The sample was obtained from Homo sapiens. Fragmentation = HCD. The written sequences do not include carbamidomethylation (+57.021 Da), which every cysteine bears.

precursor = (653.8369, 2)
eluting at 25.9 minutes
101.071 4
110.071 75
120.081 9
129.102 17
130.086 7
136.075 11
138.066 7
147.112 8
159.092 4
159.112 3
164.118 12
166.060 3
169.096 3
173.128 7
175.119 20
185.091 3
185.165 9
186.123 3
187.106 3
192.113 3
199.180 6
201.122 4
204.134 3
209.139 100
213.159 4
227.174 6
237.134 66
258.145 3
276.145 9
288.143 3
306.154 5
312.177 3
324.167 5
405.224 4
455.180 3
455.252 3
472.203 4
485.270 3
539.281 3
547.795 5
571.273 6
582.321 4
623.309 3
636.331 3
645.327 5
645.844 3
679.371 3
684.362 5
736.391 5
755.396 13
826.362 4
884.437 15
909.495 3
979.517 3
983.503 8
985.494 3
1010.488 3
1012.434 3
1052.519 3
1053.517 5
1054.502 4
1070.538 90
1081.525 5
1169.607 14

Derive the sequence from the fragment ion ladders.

The precursor is at m/z 653.8369, its charge is 2+, and its neutral mass is 1305.659 Da.

Reading from the C-terminal end, the y series starts at water plus a proton (19.018):
y1 175.119: +156.101 = R
y2 312.177: +137.058 = H
y3 472.203: +160.026 = C(+57.02)
y4 571.273: +99.070 = V
y5 684.362: +113.089 = L/I
y6 755.396: +71.034 = A
y7 884.437: +129.041 = E
y8 983.503: +99.066 = V
y9 1070.538: +87.035 = S
y10 1169.607: +99.069 = V
How far from the last y ion to MH+? 137.06 = H

Stepping through the b ions from the N-terminus, beginning from a proton (1.007):
b2 237.134: +236.127 = a gap consistent with H + V
b3 324.167: +87.033 = S
b(n) 623.309: +299.142 = residues left unassigned
b(n) 736.391: +113.082 = L/I

Peptide matched to the spectrum: HVSVEALVCHR, computed mass 1305.661 Da. These steps cannot tell L from I.

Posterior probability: 99%
Fragment annotation: 110.071 -> immonium H | 159.112 -> VS-CO internal | 169.096 -> VS-H2O internal | 175.119 -> y1 | 185.165 -> LV-CO internal | 187.106 -> VS internal | 209.139 -> a2 | 213.159 -> LV internal | 237.134 -> b2 | 306.154 -> b3-H2O | 312.177 -> y2 | 324.167 -> b3 | 405.224 -> b4-H2O | 455.180 -> y3-NH3 | 472.203 -> y3 | 571.273 -> y4 | 623.309 -> b6 | 645.327 -> parent-NH3²⁺ | 684.362 -> y5 | 736.391 -> b7 | 755.396 -> y6 | 884.437 -> y7 | 983.503 -> y8 | 1052.519 -> y9-H2O | 1053.517 -> y9-NH3 | 1070.538 -> y9 | 1169.607 -> y10